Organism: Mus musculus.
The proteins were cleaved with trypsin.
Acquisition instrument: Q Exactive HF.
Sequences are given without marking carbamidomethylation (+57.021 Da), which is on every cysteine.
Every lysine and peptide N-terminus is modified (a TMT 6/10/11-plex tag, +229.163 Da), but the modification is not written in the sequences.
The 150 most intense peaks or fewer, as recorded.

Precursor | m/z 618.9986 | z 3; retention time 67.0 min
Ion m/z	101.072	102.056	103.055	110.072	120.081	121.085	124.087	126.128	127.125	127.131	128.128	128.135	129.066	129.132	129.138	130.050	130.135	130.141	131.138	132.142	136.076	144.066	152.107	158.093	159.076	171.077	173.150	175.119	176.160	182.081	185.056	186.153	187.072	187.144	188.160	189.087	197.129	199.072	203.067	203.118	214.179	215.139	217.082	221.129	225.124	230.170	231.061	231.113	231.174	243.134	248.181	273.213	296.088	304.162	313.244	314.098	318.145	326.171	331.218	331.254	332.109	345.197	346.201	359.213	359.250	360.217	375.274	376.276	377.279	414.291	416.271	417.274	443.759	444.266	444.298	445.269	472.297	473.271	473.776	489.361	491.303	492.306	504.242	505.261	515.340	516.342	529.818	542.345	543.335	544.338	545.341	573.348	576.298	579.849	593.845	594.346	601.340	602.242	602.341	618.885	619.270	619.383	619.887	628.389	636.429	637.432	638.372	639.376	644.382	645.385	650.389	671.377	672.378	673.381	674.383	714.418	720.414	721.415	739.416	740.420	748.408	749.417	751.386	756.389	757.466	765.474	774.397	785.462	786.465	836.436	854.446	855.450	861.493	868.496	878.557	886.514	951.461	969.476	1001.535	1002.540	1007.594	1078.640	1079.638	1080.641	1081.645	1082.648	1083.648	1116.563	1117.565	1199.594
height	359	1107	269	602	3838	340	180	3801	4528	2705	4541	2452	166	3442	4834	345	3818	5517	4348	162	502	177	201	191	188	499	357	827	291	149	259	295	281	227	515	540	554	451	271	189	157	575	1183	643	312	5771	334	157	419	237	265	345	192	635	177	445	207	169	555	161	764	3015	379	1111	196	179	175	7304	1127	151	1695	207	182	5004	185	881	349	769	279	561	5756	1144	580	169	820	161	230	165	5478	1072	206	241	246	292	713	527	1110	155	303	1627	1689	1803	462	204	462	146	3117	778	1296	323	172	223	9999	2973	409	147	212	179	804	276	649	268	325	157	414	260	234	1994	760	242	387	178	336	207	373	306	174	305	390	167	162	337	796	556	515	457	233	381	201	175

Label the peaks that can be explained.
y1	376.276
y2	491.303
y3	638.372
y4	739.416
y5	854.446
y6	969.476
b1	345.197
b2	444.266
b3	543.335
b4	672.378
b5	785.462
b6	886.514
b7	1001.535
b8	1116.563
y1-NH3	359.250
y5-H2O	836.436
y6-H2O	951.461
b6-H2O	868.496
b9-H2O	1199.594
a2	416.271
a3	515.340
a4	644.382
a5	757.466
LT-CO internal	187.144
TD-CO internal	189.087
LT-H2O internal	197.129
TD-H2O internal	199.072
DD-CO internal	203.067
LT internal	215.139
TD internal	217.082
EL-H2O internal	225.124
DD internal	231.061
EL internal	243.134
TDD-H2O internal	314.098
TDD internal	332.109
immonium E	102.056
immonium F	120.081
cleaved tag	230.170
reporter ion	126.128
reporter ion	127.125
reporter ion	127.131
reporter ion	128.128
reporter ion	128.135
reporter ion	129.132
reporter ion	129.138
reporter ion	130.135
reporter ion	130.141
reporter ion	131.138
immonium F 13C	121.085
reporter ion 13C	132.142
cleaved tag 13C	231.174
b1 13C	346.201
y1 13C	377.279
a2 13C	417.274
b2 13C	445.269
y2 13C	492.306
a3 13C	516.342
b3 13C	544.338
b3 13C2	545.341
y3 13C	639.376
a4 13C	645.385
b4 13C	673.381
b4 13C2	674.383
y4 13C	740.420
b5 13C	786.465
y5 13C	855.450
b7 13C	1002.540
b8 13C	1117.565

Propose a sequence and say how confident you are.
DVVELTDDTFDK
Conf.: confident, 99%

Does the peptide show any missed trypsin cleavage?
Zero missed sites.

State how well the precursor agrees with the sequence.
m/z (calc) = 618.9961; error = +4.1 ppm.

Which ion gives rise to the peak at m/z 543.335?
The peak at m/z 543.335 is b3: the first 3 residues (DVV), charge 1+.